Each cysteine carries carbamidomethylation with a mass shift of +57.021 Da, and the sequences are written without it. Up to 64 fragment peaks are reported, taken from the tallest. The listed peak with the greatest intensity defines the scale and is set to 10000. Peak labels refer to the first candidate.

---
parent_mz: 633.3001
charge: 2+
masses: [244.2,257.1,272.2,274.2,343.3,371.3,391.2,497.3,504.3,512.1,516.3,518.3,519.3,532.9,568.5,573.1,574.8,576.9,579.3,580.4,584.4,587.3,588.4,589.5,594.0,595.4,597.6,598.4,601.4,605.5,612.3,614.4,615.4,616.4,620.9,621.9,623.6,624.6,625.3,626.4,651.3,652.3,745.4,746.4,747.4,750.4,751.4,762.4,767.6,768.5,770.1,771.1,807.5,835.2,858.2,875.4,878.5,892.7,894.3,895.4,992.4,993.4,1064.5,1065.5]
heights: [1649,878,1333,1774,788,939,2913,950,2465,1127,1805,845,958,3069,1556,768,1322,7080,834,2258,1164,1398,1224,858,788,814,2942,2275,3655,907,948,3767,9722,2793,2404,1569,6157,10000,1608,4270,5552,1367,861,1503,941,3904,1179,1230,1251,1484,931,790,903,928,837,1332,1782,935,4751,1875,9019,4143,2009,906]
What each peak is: y3+ +SER 391.2, y4+ +L 504.3, y5+ +M[Oxidation] 651.3, y6+ +V 750.4, y7+ +Q 878.5, y8+ +N 992.4, y9++ +C 576.9, b2+ +IC 274.2, b4+ +NQ 516.3, b5+ +V 615.4, b6+ +M[Oxidation] 762.4, b7+ +L 875.4, b5-NH3+ 598.4, b6-NH3+ 745.4, a5+ 587.3, p-H2O++ 624.6, b5+ iso1 616.4, y5+ iso1 652.3, y6+ iso1 751.4, y8+ iso1 993.4
Candidates:
1) ICNQVM[Oxidation]LSER, probability 99%
Chemical formula: C50H88N16O18S2
Share of listed intensity explained: 50%
Bond coverage: 7 of 9
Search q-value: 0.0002
Order not fixed by the main ion series: S8-R10

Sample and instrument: The sample originates from Magallana gigas. Sample details: material: gill mitochondria; extract: phosphoprotein-enriched mitochondrial proteins. Protein digestion was performed with trypsin. Low-resolution MS/MS; allow 0.5 m/z on fragment masses.